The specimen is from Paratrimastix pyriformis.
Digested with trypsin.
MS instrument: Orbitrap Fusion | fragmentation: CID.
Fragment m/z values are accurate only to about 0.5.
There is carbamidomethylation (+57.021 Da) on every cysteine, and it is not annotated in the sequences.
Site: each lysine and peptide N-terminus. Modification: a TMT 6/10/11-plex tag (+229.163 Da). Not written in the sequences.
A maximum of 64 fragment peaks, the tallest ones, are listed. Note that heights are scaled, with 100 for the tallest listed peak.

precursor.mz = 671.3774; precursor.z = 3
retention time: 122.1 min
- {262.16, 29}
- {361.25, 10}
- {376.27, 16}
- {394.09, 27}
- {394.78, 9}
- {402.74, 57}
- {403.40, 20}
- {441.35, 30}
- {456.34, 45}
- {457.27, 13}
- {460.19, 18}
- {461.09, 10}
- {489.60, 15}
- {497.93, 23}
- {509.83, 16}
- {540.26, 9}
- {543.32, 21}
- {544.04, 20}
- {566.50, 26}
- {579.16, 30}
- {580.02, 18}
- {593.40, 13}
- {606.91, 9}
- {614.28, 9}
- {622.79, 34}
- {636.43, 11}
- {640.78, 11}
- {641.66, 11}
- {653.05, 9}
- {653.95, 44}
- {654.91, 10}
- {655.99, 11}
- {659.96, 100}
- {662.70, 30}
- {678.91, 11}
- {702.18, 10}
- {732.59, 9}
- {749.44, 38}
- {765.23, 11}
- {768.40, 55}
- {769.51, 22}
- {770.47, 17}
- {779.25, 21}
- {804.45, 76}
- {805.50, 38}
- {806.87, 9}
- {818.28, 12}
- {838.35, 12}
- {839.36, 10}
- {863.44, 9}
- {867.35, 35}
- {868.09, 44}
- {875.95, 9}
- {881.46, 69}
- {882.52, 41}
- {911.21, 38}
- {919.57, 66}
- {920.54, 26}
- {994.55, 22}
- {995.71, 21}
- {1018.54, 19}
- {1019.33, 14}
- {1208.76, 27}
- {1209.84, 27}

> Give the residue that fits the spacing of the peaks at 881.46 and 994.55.
Subtraction gives 113.09, which matches the residue mass of leucine or isoleucine (L/I) (113.08).

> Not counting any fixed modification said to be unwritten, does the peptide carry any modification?
None to report.

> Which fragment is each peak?
456.34 (y(4)); 593.40 (y(5) +H); 804.45 (y(7) +PN); 402.74 (y(7)²⁺); 460.19 (y(8)²⁺ +D); 1018.54 (y(9) +V); 509.83 (y(9)²⁺); 566.50 (y(10)²⁺ +L); 622.79 (y(11)²⁺ +I); 540.26 (b(2) +FY); 768.40 (b(4) +EV); 881.46 (b(5) +I); 994.55 (b(6) +L); 1208.76 (b(8) +VD); 779.25 (b(11)²⁺ +PNH); 863.44 (b(5)-H2O or b(13)²⁺); 919.57 (b(14)²⁺ or y(8)); 457.27 (y(4) isotope); 769.51 (b(4) isotope); 805.50 (y(7) isotope); 882.52 (b(5) isotope)

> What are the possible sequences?
FYEVILVDPNHPAIR [high, 99%]

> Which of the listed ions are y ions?
y4, y5, y7, y8, y9, y10 and y11.

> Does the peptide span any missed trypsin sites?
Missed sites: 0.

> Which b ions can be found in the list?
b2, b4, b5, b6, b8 and b11.

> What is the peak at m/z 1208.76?
It is b(8) at m/z 1208.76: the first 8 residues (FYEVILVD), charge 1+.